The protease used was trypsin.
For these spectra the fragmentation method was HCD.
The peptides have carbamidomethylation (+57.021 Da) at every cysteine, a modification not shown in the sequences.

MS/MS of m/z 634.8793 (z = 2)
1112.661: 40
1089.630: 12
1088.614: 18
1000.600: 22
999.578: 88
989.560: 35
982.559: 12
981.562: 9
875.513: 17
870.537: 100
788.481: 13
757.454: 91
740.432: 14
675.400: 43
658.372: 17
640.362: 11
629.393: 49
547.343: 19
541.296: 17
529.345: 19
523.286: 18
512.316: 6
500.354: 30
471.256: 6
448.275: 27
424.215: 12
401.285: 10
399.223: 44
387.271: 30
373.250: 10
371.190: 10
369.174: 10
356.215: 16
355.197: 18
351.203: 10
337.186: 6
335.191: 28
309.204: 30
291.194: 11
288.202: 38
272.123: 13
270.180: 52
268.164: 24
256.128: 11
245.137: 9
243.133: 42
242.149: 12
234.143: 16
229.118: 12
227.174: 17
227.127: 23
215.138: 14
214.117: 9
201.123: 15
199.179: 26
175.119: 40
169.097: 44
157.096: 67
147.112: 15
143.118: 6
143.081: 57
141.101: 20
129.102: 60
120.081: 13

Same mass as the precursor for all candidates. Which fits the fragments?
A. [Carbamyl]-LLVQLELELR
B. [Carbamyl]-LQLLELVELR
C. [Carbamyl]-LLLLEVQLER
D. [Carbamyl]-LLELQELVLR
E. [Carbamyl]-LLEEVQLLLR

The peptide is [Carbamyl]-LLELQELVLR (D).

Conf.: 99%
Matched peaks:
| m/z | ion |
|---|---|
| 175.119 | y1 |
| 288.202 | y2 |
| 387.271 | y3 |
| 500.354 | y4 |
| 629.393 | y5 |
| 757.454 | y6 |
| 870.537 | y7 |
| 999.578 | y8 |
| 1112.661 | y9 |
| 157.096 | b1 |
| 270.180 | b2 |
| 399.223 | b3 |
| 640.362 | b5 |
| 981.562 | b8 |
| 740.432 | y6-NH3 |
| 982.559 | y8-NH3 |
| 129.102 | a1 |
| 215.138 | int(LE-CO) |
| 242.149 | int(LQ) |
| 243.133 | int(LE) |
| 356.215 | int(LEL) |
| 371.190 | int(ELQ) |